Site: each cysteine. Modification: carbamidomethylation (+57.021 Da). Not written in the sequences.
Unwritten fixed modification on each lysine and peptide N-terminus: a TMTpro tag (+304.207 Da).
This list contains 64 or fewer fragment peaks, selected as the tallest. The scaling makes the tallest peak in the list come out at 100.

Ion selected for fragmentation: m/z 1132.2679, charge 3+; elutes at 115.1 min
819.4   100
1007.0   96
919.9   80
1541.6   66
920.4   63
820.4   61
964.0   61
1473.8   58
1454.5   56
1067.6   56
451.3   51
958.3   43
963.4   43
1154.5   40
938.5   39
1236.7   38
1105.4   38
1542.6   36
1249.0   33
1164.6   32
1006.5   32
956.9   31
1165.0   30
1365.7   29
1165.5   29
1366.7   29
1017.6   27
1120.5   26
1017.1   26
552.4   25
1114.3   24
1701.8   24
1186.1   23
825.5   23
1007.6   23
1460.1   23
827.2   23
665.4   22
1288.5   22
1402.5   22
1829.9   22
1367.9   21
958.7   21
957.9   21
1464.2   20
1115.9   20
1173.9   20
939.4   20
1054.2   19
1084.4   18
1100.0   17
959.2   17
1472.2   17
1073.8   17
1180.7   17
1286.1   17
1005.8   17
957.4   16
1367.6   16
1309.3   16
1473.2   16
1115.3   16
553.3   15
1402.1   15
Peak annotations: 451.3 -> y(1), 552.4 -> y(2), 665.4 -> y(3), 825.5 -> y(4), 938.5 -> y(5), 1067.6 -> y(6), 1180.7 -> y(7), 1365.7 -> y(9), 1288.5 -> y(20)^2, 819.4 -> b(4), 1164.6 -> b(18)^2, 1472.2 -> b(23)^2, 1017.1 -> y(15)-18^2, 820.4 -> b(4) 13C, 939.4 -> y(5) 13C, 1366.7 -> y(9) 13C
Match: IQCLPPSQDEEVQTVGQIELCLTK isolated at M+1 (confidence 0.35); IQCLPPSQ[Deamidated]DEEVQTVGQIELCLTK (confidence 0.25); IQ[Deamidated]CLPPSQDEEVQTVGQIELCLTK (confidence 0.15); IQCLPPSQDEEVQTVGQ[Deamidated]IELCLTK (confidence 0.05)
Protein match: Ribonuclease T2 (RNASET2, F7ASF6); Position in protein: 182-205; Species: Macaca mulatta; Observed mass: 3393.782 Da (M+1 peak)

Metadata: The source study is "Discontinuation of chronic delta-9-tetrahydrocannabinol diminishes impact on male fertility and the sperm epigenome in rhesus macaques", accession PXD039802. Taxon: Macaca mulatta. Sample details: run type: fraction series; material: seminal fluid; mixed conditions: pre-THC, moderate THC, heavy THC and post-discontinuation samples plus pooled reference. Proteins were digested with trypsin. The mass spectrometer was Orbitrap Fusion. Fragment tolerance: 0.5 m/z.